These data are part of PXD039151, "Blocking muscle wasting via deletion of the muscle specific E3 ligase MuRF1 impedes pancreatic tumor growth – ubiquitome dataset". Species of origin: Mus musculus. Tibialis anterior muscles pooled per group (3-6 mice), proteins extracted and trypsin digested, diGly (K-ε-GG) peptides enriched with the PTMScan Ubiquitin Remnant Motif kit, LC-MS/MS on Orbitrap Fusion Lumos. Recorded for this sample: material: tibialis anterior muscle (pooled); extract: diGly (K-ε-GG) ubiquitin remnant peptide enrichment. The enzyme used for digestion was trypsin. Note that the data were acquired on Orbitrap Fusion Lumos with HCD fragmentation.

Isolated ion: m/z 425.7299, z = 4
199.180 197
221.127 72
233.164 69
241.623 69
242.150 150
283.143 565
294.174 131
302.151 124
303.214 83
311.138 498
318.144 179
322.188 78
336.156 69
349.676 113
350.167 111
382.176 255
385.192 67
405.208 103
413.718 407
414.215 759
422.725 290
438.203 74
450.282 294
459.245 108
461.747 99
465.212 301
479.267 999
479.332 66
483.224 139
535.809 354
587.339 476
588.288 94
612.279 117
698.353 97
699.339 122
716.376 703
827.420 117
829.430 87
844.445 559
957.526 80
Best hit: FYATFLIQEHFRK - confident
Calculated monoisotopic mass: 1698.8882 Da
Backbone bonds with an ion: 9 of 12
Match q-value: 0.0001
Taxon: Mus musculus
Measured neutral mass: 1698.890 Da
Peak labels:
303.214,y2
450.282,y3
587.339,y4
294.174,y4++
844.445,y6
422.725,y6++
957.526,y7
479.267,y7++
535.809,y8++
311.138,b2
382.176,b3
483.224,b4
827.420,y6-NH3
413.718,y6-H2O++
414.215,y6-NH3++
465.212,b4-H2O
612.279,b5-H2O
283.143,a2
242.150,internal IQ
318.144,internal YAT-H2O
336.156,internal YAT